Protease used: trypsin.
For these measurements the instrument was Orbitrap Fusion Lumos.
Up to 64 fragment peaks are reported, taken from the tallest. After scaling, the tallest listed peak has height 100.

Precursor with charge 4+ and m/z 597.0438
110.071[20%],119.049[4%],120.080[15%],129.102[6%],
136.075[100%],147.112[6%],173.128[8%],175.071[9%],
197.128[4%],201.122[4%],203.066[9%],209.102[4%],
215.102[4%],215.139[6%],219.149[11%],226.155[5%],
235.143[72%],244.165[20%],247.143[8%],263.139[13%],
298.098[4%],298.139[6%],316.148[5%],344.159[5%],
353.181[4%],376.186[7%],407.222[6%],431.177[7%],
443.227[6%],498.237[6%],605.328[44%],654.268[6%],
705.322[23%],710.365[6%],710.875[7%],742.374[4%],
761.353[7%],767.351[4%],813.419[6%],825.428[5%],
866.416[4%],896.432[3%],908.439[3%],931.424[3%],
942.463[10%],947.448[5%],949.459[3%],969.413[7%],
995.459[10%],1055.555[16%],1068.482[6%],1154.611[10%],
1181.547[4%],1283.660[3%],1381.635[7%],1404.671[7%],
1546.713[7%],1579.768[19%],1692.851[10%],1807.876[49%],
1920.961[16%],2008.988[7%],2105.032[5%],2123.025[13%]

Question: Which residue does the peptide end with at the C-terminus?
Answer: Residue: lysine (K).

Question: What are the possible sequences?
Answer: {"YVDSIDIC[Carbamidomethyl]HQVLEAHPTYPK": "secure"}

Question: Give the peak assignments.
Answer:
immonium Y 136.075
a_2 235.143
y_15 1807.876
y_5 605.328
immonium H 110.071
y_2 244.165
y_13 1579.768
y_9 1055.555
y_16 1920.961
y_18 2123.025
b_2 263.139
y_8 942.463
y_10 1154.611
y_14 1692.851
internal DS 203.066
internal DS-CO 175.071
internal SI-CO 173.128
internal DSID 431.177
y_1-H2O 129.102
internal DSI-H2O 298.139
y_3 407.222
y_7 813.419
y_12(2+) 710.365
y_1 147.112
internal DSI 316.148
y_18-H2O 2105.032
y_2-H2O 226.155
internal SI 201.122
internal VD 215.102
internal AH 209.102
y_6 742.374
internal C[Carbamidomethyl]H 298.098

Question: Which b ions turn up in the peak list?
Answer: b2.

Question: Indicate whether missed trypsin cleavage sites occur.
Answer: Missed sites: 0.

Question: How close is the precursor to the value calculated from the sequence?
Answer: theoretical_mz=597.0440; error=-0.4 ppm.